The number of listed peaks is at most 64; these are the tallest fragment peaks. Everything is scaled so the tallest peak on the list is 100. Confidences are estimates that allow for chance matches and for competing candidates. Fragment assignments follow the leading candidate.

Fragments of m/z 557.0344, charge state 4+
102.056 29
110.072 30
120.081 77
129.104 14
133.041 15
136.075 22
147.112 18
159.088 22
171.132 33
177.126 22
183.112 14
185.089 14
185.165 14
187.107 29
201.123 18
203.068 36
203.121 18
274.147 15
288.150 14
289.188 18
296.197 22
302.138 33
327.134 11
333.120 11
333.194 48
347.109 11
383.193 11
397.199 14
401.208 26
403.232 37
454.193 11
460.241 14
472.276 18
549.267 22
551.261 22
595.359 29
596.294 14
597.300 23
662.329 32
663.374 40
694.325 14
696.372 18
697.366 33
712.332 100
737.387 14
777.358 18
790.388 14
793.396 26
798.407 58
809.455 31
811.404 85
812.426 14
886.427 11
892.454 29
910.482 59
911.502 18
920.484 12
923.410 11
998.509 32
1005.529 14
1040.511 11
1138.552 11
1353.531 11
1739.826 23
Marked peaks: 147.112 = y1 +K | 289.188 = y3 +AA | 403.232 = y4 +N | 663.374 = y6 +FI | 920.484 = y8 +EQ | 551.261 = b5 | 793.396 = b7 +IE | 397.199 = b7(2+) | 892.454 = b8 +V | 1005.529 = b9 +L | 596.294 = b11(2+) +EG | 129.104 = y1-H2O | 201.123 = y2-NH3 | 102.056 = immonium E | 110.072 = immonium H | 120.081 = immonium F
Peptide candidates:
- LGEHNIEVLEGNEQFINAAK: 0.99
Modifications: none
Precursor mass error: -1.8 ppm
Cleavages seen: 10 of 19
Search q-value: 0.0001
Measured neutral mass: 2224.108 Da

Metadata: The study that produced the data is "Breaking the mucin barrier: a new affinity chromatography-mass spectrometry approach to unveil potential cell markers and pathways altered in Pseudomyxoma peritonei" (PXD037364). Species in the dataset: Homo sapiens and Trypanosoma cruzi cruzi. Enzyme used for proteolysis: trypsin. The instrument was TripleTOF 6600.